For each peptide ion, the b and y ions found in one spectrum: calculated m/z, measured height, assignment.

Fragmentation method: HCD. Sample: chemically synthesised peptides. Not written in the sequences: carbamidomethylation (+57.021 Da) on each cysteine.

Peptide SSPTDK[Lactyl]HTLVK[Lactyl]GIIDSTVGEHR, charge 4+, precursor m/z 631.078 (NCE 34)
(1383.7227, 7) <y12>
(1183.6066, 23) <y11>
(1138.5739, 3) <b10>
(1126.5851, 7) <y10>
(1013.5010, 52) <y9>
(900.4170, 80) <y8>
(785.3900, 44) <y7>
(737.3777, 2) <b20 3+>
(698.3594, 22) <b12 2+>
(698.3580, 22) <y6>
(692.3650, 8) <y12 2+>
(597.3104, 50) <y5>
(592.3069, 5) <y11 2+>
(563.7962, 2) <y10 2+>
(507.2542, 9) <y9 2+>
(498.2419, 100) <y4>
(461.9124, 2) <y12 3+>
(450.7121, 7) <y8 2+>
(441.2205, 6) <y3>
(393.1987, 8) <y7 2+>
(349.6826, 4) <y6 2+>
(312.1779, 31) <y2>
(299.1588, 6) <y5 2+>
(249.6246, 5) <y4 2+>
(175.1190, 32) <y1>
(175.0713, 28) <b2>
(156.5926, 2) <y2 2+>

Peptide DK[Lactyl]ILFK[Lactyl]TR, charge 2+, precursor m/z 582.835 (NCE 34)
(849.5193, 81) <y6>
(736.4352, 96) <y5>
(623.3511, 46) <y4>
(476.2827, 13) <y3>
(429.2344, 26) <b3>
(316.1503, 70) <b2>
(276.1666, 11) <y2>
(175.1190, 100) <y1>

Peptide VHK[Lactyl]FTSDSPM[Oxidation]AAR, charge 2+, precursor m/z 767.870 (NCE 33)
(1298.6045, 11) <y11>
(648.3134, 14) <y6>
(437.2507, 24) <b3>
(237.1346, 37) <b2>
(175.1190, 100) <y1>

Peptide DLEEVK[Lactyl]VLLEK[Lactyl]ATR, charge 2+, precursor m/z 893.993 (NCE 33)
(1558.8687, 4) <y12>
(1429.8260, 16) <y11>
(1300.7834, 31) <y10>
(1201.7151, 96) <y9>
(1111.6245, 1) <b9>
(1001.5990, 89) <y8>
(998.5405, 3) <b8>
(902.5306, 100) <y7>
(885.4564, 6) <b7>
(789.4465, 59) <y6>
(786.3880, 15) <b6>
(756.4138, 1) <b12 2+>
(676.3624, 45) <y5>
(650.8954, 1) <y10 2+>
(601.3611, 1) <y9 2+>
(586.2719, 17) <b5>
(547.3198, 32) <y4>
(501.3031, 1) <y8 2+>
(487.2035, 40) <b4>
(358.1609, 37) <b3>
(347.2037, 17) <y3>
(276.1666, 16) <y2>
(229.1183, 39) <b2>
(175.1190, 12) <y1>

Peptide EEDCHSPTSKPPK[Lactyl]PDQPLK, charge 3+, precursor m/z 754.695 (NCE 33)
(1504.8369, 2) <y13>
(1306.7366, 2) <y11>
(1091.6095, 67) <y9>
(994.5568, 32) <y8>
(897.5040, 7) <y7>
(864.9676, 4) <y15 2+>
(796.4381, 8) <y14 2+>
(752.9221, 11) <y13 2+>
(697.3879, 33) <y6>
(546.3084, 100) <y9 2+>
(497.7820, 13) <y8 2+>
(485.3082, 10) <y4>
(357.2496, 16) <y3>
(260.1969, 4) <y2>
(259.0925, 4) <b2>
(147.1128, 17) <y1>

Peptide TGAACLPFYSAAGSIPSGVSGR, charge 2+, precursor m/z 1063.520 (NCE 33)
(1825.8901, 1) <y18>
(1665.8595, 5) <y17>
(1552.7754, 100) <y16>
(1455.7227, 8) <y15>
(1308.6543, 19) <y14>
(1145.5909, 30) <y13>
(1058.5588, 13) <y12>
(987.5218, 17) <y11>
(916.4847, 19) <y10>
(859.4632, 4) <y9>
(776.8914, 1) <y16 2+>
(772.4312, 6) <y8>
(659.3471, 49) <y7>
(574.2654, 7) <b6>
(562.2944, 2) <y6>
(475.2623, 4) <y5>
(461.1813, 8) <b5>
(418.2408, 1) <y4>
(319.1725, 6) <y3>
(301.1506, 10) <b4>
(232.1404, 2) <y2>
(230.1135, 13) <b3>
(175.1190, 5) <y1>
(159.0764, 5) <b2>